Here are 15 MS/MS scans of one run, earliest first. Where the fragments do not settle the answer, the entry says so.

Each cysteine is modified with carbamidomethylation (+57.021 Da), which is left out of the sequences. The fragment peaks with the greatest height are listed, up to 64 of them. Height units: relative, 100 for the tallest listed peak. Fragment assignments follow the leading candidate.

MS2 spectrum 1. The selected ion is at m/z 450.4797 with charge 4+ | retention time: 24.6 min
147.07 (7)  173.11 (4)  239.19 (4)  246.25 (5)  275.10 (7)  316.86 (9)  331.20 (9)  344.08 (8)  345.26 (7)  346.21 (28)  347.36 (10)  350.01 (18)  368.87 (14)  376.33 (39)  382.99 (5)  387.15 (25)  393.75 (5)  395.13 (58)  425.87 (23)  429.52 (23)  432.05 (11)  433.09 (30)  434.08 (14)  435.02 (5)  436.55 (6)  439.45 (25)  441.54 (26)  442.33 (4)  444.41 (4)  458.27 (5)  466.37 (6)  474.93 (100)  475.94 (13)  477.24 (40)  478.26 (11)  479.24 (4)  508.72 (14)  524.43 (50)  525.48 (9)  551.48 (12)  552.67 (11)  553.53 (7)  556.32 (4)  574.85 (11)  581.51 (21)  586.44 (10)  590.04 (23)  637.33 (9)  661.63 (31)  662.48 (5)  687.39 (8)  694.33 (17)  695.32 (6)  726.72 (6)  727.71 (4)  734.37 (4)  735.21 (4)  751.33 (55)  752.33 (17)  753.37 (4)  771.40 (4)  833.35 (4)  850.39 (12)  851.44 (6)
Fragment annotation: y(1) at 147.07, y(2) at 275.10, y(3) at 346.21, y(4) at 477.24, y(4)(2+) at 239.19, y(5) at 637.33, y(6) at 694.33, y(7) at 751.33, y(7)(2+) at 376.33, y(8) at 850.39, y(8)(2+) at 425.87, b(8)(2+) at 439.45, b(9)(2+) at 474.93, b(9)(3+) at 316.86, b(10)(2+) at 524.43, b(10)(3+) at 350.01, b(12)(2+) at 581.51, b(13)(2+) at 661.63, b(13)(3+) at 441.54, b(16)(3+) at 551.48, y(7)-NH3 at 734.37, y(8)-NH3 at 833.35, y(4) 13C at 478.26, y(6) 13C at 695.32, y(7) 13C at 752.33, y(8) 13C at 851.44
Candidate: AKHPAMQLAVGGCMAQK picked at isotope +1 [probable, 90%]
Formula: C75H128N24O21S3; Bonds covered: 9 of 16; Neutral mass: 1797.890 Da (M+1 peak)

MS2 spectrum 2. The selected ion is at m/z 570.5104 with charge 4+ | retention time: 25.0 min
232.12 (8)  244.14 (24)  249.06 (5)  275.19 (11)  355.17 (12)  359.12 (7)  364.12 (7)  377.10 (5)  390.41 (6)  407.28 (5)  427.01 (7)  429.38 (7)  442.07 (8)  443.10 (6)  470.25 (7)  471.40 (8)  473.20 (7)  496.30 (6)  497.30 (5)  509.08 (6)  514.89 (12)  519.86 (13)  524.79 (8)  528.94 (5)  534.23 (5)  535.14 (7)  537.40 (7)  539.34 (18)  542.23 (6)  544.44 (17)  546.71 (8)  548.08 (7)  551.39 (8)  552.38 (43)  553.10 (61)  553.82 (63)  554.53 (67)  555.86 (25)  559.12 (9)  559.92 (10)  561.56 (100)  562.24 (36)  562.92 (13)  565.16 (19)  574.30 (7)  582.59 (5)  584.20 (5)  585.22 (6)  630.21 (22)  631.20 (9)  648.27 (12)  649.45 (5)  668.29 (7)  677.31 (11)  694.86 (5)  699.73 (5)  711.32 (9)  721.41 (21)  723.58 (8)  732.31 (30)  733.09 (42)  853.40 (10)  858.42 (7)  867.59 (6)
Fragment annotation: y(2) at 232.12, y(11)(2+) at 668.29, y(13)(2+) at 732.31, b(5) at 534.23, b(6) at 648.27, b(6)-H2O at 630.21, b(6)-H2O 13C at 631.20, b(6) 13C at 649.45
Candidate: LATM(ox)TNPAGATTHYHYDADGR [probable, 90%]
Formula: C96H143N29O34S; Precursor mass error: +2.3 ppm; Bonds covered: 5 of 20; Protein match: Protein RhsD (H641_09733, U1ETF4); Neutral mass: 2278.012 Da

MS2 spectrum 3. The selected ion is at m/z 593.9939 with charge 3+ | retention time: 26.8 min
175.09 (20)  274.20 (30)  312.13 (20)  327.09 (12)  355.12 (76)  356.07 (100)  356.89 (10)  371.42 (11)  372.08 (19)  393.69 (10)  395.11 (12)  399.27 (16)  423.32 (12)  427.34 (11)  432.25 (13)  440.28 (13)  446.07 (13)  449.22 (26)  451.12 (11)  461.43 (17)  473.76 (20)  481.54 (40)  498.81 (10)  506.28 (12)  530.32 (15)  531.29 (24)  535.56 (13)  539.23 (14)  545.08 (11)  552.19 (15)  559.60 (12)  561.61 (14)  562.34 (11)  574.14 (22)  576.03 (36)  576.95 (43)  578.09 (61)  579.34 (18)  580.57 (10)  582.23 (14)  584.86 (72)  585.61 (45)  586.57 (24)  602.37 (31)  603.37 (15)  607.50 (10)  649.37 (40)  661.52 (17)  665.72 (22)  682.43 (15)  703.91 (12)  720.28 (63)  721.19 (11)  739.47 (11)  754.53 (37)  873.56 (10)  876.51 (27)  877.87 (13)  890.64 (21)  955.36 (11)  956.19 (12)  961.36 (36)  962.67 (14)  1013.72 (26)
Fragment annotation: nothing assigned
Candidate: none found
Neutral mass: 1778.960 Da

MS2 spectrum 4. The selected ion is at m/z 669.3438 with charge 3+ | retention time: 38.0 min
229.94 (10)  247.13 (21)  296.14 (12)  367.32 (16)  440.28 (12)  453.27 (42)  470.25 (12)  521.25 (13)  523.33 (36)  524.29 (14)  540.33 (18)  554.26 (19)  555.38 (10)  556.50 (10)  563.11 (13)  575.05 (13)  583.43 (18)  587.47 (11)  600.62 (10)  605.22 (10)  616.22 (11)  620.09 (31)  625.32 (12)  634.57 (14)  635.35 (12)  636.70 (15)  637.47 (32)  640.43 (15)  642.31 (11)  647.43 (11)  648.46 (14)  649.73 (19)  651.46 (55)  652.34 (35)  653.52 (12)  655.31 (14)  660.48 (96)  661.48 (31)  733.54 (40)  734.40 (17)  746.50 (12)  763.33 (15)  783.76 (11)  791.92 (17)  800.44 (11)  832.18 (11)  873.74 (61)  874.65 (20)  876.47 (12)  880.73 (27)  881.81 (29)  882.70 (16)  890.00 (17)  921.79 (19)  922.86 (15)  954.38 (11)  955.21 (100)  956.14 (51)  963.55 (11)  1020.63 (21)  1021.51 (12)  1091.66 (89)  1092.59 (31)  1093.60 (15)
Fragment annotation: nothing assigned
Candidate: not identified
Neutral mass: 2005.010 Da

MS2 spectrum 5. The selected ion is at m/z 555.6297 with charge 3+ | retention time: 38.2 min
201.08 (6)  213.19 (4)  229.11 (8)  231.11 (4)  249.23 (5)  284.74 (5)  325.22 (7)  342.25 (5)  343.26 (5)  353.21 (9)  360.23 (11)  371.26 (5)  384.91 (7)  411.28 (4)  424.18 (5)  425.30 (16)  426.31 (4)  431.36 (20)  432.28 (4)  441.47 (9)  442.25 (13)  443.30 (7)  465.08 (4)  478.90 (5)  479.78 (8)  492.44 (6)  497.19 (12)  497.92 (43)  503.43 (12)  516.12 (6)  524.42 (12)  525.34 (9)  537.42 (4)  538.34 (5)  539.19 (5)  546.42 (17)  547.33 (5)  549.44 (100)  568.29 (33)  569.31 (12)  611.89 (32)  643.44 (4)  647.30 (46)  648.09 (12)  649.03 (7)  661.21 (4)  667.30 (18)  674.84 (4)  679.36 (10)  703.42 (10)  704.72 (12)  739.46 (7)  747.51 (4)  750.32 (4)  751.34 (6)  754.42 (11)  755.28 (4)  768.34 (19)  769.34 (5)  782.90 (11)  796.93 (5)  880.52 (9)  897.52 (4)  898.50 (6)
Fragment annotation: nothing assigned
Candidate: none found
Neutral mass: 1663.867 Da

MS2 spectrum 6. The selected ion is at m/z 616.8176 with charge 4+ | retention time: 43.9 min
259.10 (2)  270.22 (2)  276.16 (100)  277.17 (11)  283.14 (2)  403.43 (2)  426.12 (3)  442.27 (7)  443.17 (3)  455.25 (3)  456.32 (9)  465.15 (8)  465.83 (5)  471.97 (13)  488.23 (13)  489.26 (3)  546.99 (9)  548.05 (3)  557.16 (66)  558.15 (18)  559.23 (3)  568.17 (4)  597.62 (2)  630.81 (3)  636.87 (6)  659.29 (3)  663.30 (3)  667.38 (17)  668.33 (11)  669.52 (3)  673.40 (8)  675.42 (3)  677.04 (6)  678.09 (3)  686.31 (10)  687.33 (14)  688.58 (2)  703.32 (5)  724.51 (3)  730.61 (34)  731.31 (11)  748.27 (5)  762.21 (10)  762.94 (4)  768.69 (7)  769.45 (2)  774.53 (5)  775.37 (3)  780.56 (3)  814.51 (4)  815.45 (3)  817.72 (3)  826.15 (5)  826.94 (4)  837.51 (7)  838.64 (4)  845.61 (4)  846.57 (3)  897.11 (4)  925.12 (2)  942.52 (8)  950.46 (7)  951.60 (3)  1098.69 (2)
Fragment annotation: y(2) at 276.16, y(4) at 488.23, y(6) at 673.40, y(7) at 774.53, y(9) at 942.52, y(9)(2+) at 471.97, y(13)(2+) at 687.33, b(2) at 270.22, b(4) at 442.27, b(6) at 686.31, b(7) at 814.51, b(9)(2+) at 546.99, b(13)(2+) at 762.21, b(17)(2+) at 925.12, b(20)(3+) at 730.61, y(2)-NH3 at 259.10, b(8)-H2O(2+) at 456.32, y(11)(2+) or b(5) at 557.16, y(4) 13C at 489.26, y(7) 13C at 775.37, b(7) 13C at 815.45
Candidate: RLGDDEKDYFLGLPATGKPDTR [confident, 99%]
Formula: C108H170N30O36; Precursor mass error: +0.8 ppm; Bonds covered: 11 of 21; Protein match: NADH-quinone oxidoreductase subunit I (nuoI, U1EXG8); Neutral mass: 2463.241 Da

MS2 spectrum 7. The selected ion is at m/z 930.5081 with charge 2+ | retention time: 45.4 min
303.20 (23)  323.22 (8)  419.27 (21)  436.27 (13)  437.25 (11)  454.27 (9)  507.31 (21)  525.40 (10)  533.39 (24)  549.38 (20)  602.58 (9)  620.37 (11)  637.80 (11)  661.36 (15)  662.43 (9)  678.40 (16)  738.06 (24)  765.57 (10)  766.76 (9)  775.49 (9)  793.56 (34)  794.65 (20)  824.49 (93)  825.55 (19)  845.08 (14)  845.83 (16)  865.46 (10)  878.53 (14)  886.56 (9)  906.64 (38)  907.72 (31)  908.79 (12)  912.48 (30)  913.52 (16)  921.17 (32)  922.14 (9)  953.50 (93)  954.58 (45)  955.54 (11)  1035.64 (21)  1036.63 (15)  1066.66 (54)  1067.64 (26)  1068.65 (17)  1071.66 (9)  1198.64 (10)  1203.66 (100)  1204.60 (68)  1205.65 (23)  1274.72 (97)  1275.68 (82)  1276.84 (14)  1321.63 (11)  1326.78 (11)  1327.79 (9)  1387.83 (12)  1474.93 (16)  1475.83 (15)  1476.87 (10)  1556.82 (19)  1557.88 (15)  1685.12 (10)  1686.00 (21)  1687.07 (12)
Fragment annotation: nothing assigned
Candidate: no confident match
Neutral mass: 1859.002 Da

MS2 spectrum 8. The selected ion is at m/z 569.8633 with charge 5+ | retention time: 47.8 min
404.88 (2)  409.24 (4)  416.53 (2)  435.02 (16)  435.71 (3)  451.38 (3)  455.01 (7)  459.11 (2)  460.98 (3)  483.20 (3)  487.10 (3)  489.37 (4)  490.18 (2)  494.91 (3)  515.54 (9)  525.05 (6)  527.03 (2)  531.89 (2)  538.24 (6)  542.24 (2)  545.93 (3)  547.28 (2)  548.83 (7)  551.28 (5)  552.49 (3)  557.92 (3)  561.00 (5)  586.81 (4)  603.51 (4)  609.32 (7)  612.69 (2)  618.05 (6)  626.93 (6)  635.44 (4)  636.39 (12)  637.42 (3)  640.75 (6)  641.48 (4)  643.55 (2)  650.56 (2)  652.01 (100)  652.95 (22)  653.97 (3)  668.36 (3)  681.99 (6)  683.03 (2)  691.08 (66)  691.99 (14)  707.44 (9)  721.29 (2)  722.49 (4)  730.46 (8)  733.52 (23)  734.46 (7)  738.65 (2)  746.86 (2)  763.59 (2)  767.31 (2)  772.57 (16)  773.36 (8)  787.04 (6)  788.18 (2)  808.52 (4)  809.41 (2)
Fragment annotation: y(11)(2+) at 652.01, y(12)(2+) at 733.52, y(18)(3+) at 707.44, b(4) at 483.20, b(12)(2+) at 691.08, b(13)(2+) at 772.57, b(13)(3+) at 515.54
Candidate: HMTIWGNHSSTQYPDLFHTEVCGK [probable, 90%]
Formula: C125H181N35O38S2; Precursor mass error: +1.9 ppm; Bonds covered: 4 of 23; Neutral mass: 2844.280 Da

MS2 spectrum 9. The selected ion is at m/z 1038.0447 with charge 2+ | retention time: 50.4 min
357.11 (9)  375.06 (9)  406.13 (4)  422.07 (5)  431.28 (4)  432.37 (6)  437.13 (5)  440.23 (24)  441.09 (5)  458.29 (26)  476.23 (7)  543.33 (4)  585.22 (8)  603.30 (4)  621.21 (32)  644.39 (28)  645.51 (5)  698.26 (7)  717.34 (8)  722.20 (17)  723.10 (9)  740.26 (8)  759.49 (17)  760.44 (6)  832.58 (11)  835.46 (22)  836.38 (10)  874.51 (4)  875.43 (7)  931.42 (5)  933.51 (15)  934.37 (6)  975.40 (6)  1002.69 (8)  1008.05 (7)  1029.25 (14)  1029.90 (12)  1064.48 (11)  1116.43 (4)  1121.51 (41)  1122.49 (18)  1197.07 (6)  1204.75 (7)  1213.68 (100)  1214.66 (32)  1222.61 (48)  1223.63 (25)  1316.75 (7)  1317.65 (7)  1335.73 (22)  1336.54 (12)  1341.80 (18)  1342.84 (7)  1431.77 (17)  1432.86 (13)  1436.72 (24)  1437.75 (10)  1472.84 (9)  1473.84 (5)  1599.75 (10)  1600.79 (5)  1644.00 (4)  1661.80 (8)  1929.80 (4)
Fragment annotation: y(3) at 432.37, y(5) at 644.39, y(6) at 759.49, y(7) at 874.51, y(8) at 1002.69, y(10) at 1213.68, y(11) at 1341.80, y(12) at 1472.84, b(6) at 603.30, b(12) at 1316.75, b(13) at 1431.77, b(15) at 1644.00, b(6)-H2O at 585.22, precursor-H2O(2+) at 1029.25, y(5) 13C at 645.51, y(6) 13C at 760.44, y(10) 13C at 1214.66, y(11) 13C at 1342.84, b(13) 13C at 1432.86, y(12) 13C at 1473.84
Candidate: TISIGMMKPNKDDVIAWR [confident, 99%]
Formula: C91H151N25O26S2; Precursor mass error: +2.2 ppm; Bonds covered: 8 of 17; Neutral mass: 2074.075 Da

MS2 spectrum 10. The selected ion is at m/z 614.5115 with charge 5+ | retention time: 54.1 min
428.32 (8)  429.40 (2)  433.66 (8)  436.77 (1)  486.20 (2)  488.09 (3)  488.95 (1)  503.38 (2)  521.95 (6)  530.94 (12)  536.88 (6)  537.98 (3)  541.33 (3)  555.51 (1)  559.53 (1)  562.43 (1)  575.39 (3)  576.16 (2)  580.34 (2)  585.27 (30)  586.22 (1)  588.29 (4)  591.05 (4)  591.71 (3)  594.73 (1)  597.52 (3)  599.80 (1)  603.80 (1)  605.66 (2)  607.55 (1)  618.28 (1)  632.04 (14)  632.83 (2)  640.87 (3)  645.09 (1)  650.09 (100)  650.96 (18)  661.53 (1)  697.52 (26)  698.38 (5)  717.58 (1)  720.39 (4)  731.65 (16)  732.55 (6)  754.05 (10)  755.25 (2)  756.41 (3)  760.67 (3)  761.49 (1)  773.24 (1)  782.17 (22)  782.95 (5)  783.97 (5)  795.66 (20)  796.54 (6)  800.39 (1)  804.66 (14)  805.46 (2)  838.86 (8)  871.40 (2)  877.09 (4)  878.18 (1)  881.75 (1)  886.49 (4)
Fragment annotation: y(4) at 428.32, y(6) at 720.39, y(12)(2+) at 650.09, y(13)(2+) at 731.65, y(14)(2+) at 782.17, y(15)(2+) at 838.86, b(11)(2+) at 632.04, b(12)(2+) at 697.52, b(13)(2+) at 754.05, b(14)(2+) at 804.66, b(14)-H2O(2+) at 795.66, y(4) 13C at 429.40
Candidate: IDEHRDQLAAIMITYPSTHGVYEPGVR [probable, 90%]
Formula: C135H210N38O42S; Precursor mass error: +0.8 ppm; Bonds covered: 7 of 26; Neutral mass: 3067.521 Da

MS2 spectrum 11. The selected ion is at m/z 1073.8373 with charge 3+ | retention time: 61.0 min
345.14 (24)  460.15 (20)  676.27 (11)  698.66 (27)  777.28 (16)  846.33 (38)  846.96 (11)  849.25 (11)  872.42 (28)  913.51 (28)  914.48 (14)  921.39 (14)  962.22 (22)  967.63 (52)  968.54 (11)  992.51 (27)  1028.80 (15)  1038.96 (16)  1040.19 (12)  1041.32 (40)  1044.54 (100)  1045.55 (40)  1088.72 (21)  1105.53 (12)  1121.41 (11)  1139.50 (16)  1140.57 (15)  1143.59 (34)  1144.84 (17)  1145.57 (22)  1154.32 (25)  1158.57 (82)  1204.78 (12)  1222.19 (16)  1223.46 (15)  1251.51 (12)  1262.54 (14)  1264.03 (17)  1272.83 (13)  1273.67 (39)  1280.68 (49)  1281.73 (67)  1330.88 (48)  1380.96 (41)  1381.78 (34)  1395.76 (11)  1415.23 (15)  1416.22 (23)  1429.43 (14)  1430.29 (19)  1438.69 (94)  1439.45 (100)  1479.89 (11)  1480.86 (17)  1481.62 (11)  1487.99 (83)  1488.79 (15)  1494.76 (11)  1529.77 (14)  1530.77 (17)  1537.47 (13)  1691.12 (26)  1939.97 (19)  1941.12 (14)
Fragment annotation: y(8) at 913.51, y(9) at 1044.54, y(10) at 1143.59, y(11) at 1280.68, y(12) at 1395.76, y(13) at 1494.76, y(15)(2+) at 846.33, y(17)(2+) at 967.63, y(18)(2+) at 1041.32, y(20)(2+) at 1158.57, y(21)(2+) at 1222.19, y(22)(2+) at 1272.83, y(24)(2+) at 1380.96, y(26)(2+) at 1487.99, y(26)(3+) at 992.51, b(3) at 345.14, b(4) at 460.15, b(6) at 676.27, b(7) at 777.28, b(10) at 1139.50, b(13) at 1529.77, b(17) at 1939.97, b(18)(2+) at 1038.96, b(19)(2+) at 1088.72, b(20)(2+) at 1154.32, b(21)(2+) at 1204.78, b(25)(2+) at 1415.23, b(26)(2+) at 1480.86, b(27)(2+) at 1537.47, y(25)-H2O(2+) at 1429.43, y(8) 13C at 914.48, y(9) 13C at 1045.55, b(17) 13C at 1941.12
Candidate: MNVDTDTQYAFSRPVVDHVMTNYSGMLK [confident, 99%]
Formula: C139H215N37O45S3; Precursor mass error: +2.0 ppm; Bonds covered: 19 of 27; Neutral mass: 3218.490 Da

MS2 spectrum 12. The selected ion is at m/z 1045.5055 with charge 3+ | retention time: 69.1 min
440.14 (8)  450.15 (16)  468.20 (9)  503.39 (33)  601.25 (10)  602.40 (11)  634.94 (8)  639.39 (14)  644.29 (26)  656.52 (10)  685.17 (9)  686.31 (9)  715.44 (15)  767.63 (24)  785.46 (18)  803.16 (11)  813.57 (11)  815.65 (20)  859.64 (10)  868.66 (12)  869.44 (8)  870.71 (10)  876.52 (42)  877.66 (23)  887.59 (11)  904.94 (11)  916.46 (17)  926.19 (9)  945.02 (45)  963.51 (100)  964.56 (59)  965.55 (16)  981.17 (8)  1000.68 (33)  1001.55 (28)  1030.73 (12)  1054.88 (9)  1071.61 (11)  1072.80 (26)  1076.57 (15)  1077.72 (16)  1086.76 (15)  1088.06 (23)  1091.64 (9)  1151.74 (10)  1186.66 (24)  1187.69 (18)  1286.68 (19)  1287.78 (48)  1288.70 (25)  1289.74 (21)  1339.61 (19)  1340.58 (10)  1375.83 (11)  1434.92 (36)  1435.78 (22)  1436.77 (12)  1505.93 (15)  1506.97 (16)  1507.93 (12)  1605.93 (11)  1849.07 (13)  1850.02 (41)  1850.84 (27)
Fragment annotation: y(8) at 876.52, y(9) at 963.51, y(10) at 1076.57, y(12) at 1286.68, y(24)(2+) at 1339.61, b(16)(2+) at 868.66, b(17) at 1849.07, b(20)(2+) at 1086.76, b(20)-H2O(2+) at 1077.72, y(8) 13C at 877.66, y(9) 13C at 964.56
Candidate: GVTSIAYETVEMDDHSLPLLSPM(ox)SEIAGR [probable, 90%]
Formula: C134H216N34O48S2; Precursor mass error: -0.0 ppm; Bonds covered: 6 of 28; Protein match: Alanine dehydrogenase (H641_02918, U1F0M3); Neutral mass: 3133.495 Da

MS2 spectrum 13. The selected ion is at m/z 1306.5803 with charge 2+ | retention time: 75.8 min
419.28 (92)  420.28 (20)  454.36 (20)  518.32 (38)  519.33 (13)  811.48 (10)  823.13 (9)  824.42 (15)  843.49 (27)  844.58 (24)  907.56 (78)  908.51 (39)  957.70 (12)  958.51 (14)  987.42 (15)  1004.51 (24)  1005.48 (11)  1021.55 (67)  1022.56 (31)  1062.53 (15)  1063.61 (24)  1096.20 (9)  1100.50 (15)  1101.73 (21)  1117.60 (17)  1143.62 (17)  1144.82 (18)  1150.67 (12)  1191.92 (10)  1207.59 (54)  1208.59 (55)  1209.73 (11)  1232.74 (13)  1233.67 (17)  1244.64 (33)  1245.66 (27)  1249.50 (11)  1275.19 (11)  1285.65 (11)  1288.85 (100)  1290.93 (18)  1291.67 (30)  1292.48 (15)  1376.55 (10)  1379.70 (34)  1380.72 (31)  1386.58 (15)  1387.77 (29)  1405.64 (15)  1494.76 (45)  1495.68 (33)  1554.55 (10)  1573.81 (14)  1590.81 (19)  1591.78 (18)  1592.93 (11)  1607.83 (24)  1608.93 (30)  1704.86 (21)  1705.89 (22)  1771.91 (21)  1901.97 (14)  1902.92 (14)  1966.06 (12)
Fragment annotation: nothing assigned
Candidate: unknown
Neutral mass: 2611.146 Da

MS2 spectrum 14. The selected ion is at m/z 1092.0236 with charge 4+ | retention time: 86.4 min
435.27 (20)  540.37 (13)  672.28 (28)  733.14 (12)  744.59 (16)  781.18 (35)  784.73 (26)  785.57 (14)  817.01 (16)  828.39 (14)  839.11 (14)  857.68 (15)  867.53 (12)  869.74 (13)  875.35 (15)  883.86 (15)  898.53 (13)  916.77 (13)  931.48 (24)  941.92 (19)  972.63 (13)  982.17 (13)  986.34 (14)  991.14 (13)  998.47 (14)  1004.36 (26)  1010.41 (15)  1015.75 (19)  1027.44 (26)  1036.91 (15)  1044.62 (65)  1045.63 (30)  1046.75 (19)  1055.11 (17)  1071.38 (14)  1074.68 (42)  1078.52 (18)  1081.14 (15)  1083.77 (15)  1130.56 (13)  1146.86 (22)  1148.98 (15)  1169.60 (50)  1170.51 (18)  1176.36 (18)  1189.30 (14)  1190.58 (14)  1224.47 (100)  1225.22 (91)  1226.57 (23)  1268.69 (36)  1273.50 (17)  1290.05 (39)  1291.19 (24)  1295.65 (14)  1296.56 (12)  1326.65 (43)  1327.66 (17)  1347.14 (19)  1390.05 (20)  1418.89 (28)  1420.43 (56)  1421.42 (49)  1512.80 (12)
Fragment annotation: y(17)(2+) at 982.17, y(22)(2+) at 1224.47, y(23)(2+) at 1290.05, y(33)(3+) at 1226.57, b(9) at 931.48, b(20)(2+) at 1036.91, b(37)(3+) at 1326.65, b(7)-NH3 at 672.28, y(9) or b(10) at 1044.62
Candidate: TTDVTGNIELPEGTEMVMPGDNTTMSVHLIHPVAMEEQLK [possible, 60%]
Neutral mass: 4364.065 Da

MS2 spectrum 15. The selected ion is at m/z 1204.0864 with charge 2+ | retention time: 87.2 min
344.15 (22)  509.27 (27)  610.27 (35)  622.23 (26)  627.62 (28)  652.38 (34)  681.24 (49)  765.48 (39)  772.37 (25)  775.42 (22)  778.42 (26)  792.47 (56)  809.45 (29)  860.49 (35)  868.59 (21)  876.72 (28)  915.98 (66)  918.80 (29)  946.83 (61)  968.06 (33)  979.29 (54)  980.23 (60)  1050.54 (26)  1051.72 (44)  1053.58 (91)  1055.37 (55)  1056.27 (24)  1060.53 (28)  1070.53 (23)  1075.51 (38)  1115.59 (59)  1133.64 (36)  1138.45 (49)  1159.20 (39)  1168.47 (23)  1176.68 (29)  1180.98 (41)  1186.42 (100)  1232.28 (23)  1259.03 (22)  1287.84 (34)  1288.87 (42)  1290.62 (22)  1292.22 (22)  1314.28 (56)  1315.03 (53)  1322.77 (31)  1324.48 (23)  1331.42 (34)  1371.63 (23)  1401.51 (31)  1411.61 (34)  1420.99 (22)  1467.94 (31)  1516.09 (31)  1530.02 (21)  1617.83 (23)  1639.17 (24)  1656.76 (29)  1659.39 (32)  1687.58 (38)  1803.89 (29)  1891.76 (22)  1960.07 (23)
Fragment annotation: nothing assigned
Candidate: none found
Neutral mass: 2406.158 Da

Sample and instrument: The sample material stems from Cutibacterium granulosum DSM 20700. The sample was digested using trypsin. The spectra come from Orbitrap Fusion Lumos, and fragmentation was by CID. Fragment masses are of low resolution, good to about 0.5 m/z.